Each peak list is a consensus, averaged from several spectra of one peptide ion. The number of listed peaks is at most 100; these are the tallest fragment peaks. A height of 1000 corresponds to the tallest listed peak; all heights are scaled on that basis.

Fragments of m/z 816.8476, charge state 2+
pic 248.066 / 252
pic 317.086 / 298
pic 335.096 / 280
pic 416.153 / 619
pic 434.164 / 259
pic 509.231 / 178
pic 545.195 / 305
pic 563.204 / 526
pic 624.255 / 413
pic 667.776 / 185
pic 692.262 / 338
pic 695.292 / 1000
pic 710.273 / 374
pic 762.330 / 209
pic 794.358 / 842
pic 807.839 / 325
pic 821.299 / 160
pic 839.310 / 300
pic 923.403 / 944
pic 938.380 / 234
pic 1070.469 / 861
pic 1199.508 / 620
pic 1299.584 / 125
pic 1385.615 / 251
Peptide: SC[Carbamidomethyl]SVEFEVADC[Carbamidomethyl]TTK
Estimated confidence: 99%
PTMs: carbamidomethylation on C2 and carbamidomethylation on C11
Explained intensity: 95%
Stretches of unproven order: S1-C2, C11-K14
Peak identities:
248.066	b(2)
317.086	b(3)-18
335.096	b(3)
416.153	b(4)-18
434.164	b(4)
509.231	y(4)
545.195	b(5)-18
563.204	b(5)
624.255	y(5)
692.262	b(6)-18
695.292	y(6)
710.273	b(6)
794.358	y(7)
807.839	p-18^2
821.299	b(7)-18
839.310	b(7)
923.403	y(8)
938.380	b(8)
1070.469	y(9)
1199.508	y(10)
1385.615	y(12)

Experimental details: The sample under study is from Zea mays. Fragmentation was done with CID.